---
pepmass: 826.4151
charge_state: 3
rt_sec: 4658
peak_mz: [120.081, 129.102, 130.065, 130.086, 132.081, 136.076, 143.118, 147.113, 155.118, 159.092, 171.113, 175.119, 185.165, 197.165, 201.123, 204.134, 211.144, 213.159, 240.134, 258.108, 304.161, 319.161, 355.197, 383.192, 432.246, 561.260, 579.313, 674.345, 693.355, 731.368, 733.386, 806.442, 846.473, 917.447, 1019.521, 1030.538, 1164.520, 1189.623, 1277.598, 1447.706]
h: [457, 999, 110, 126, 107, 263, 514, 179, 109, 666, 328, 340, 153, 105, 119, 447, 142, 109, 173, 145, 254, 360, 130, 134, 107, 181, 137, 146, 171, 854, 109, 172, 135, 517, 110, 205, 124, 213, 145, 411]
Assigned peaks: 175.119: y1 +R | 304.161: y2 +E | 561.260: y4 +QE | 674.345: y5 +I | 731.368: y6 +G | 917.447: y7 +W | 1030.538: y8 +L | 171.113: b2 +AV | 1189.623: b11 | 1447.706: b13 +E[Methyl]D | 143.118: a2 | 185.165: int(VL-CO) | 201.123: int(TV) | 213.159: int(VL) | 258.108: int(QE) | 120.081: imm. F | 159.092: imm. W
Candidates, best first: {"AVLTTVRDFADE[Methyl]DLWGIQEER": "35%", "AVLTTVRDFADED[Methyl]LWGIQEER": "5%", "none of these": "60%"}

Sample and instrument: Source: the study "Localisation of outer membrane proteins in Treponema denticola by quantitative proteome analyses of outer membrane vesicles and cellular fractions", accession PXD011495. Organism(s): Treponema denticola ATCC 35405. Recorded for this sample: strain: ATCC 35405. Digestion was done with trypsin. These spectra were measured on Q Exactive.